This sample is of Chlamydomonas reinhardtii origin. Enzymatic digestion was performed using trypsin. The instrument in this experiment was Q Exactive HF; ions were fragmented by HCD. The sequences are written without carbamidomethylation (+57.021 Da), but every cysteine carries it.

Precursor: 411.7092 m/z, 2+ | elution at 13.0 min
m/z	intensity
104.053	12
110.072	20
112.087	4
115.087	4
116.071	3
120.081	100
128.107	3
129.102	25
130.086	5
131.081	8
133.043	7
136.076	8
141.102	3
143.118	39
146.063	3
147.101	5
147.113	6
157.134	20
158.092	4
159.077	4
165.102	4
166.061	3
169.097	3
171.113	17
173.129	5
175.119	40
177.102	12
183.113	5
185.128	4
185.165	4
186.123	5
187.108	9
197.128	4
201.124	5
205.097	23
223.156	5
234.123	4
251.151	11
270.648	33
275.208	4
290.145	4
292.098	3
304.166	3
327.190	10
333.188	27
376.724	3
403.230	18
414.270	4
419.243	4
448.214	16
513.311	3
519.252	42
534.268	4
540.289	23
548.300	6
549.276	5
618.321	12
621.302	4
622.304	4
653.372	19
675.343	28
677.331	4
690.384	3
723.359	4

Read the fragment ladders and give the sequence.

Precursor (2+) at m/z 411.7092: neutral mass 821.404 Da.

The y ladder begins at 19.018 (water plus a proton) and is read from the C-terminus:
y1 175.119: +156.101 = R
y3 333.188: +158.069 = perhaps A + S, or G + T (order unknown)
y4 448.214: +115.026 = D
y5 519.252: +71.038 = A
y6 618.321: +99.069 = V
y7 675.343: +57.022 = G
Gap from the last y ion to MH+: 147.07 = F

The b series goes from the N-terminus, and its starting value is a proton (1.007):
b2 205.097: +204.090 = perhaps F + G (order unknown)
b3 304.166: +99.069 = V

Sequence with mass gaps: FGVAD[158.069 Da]R.

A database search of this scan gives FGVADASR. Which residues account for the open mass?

158.069 Da is AS, whose residues add up to 158.069.
Its calculated mass is 821.403 Da, and the precursor gives 821.404.

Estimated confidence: 99%
What each peak is: 120.081 F immonium, 519.252 y5, 175.119 y1, 143.118 int. VA-CO, 675.343 y7, 333.188 y3, 205.097 b2, 171.113 int. VA, 448.214 y4, 177.102 a2, 618.321 y6, 131.081 int. AS-CO, 159.077 int. AS, 158.092 y1-NH3, 112.087 R-NH3 immonium, 304.166 b3